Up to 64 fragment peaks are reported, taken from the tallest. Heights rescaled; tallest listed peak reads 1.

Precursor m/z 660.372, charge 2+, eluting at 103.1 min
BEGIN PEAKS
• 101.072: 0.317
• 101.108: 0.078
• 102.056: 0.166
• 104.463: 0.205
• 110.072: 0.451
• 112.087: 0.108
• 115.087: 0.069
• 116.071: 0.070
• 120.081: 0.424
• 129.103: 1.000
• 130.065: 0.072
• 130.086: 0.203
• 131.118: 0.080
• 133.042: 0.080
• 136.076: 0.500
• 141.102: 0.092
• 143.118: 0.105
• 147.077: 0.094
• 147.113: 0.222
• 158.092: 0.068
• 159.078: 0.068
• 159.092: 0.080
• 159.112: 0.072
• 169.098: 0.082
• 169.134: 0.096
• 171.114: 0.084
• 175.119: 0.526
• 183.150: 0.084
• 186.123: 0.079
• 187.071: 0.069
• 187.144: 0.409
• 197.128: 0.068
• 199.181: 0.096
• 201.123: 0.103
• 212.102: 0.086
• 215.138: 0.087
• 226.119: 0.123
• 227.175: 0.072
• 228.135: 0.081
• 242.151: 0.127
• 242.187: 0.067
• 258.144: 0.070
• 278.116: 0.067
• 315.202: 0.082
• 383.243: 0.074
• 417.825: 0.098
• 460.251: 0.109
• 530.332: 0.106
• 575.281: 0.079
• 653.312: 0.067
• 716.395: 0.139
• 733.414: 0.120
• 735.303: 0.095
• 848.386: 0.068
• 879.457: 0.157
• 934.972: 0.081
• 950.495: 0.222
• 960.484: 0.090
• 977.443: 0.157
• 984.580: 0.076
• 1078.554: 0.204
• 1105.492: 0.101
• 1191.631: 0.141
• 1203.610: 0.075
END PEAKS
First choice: KLQAYGEEILR (confidence 0.99)
Molecular formula: C59H98N16O18
Calculated monoisotopic mass: 1318.7245 Da
Cleavages seen: 7 of 10
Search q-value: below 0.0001
Taxon: Bordetella bronchiseptica
What each peak is: 101.072 (immonium Q) | 101.108 (a1) | 102.056 (immonium E) | 112.087 (immonium R-NH3) | 136.076 (immonium Y) | 158.092 (y1-NH3) | 175.119 (y1) | 242.187 (b2) | 530.332 (y4) | 716.395 (y6) | 879.457 (y7) | 950.495 (y8) | 1078.554 (y9) | 1191.631 (y10)
Probably mixed in: TLQELC(cam)DEGVR, 2+, precursor 660.32. Ions: 215.138 (b2) | 460.251 (y4) | 575.281 (y5) | 977.443 (y8) | 1105.492 (y9)

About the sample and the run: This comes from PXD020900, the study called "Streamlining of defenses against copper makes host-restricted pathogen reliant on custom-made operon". The sample derives from Bordetella bronchiseptica. The sample: material: cells; medium: Stainer-Scholte medium. Peptides were produced with trypsin as the protease. Spectra from Q Exactive.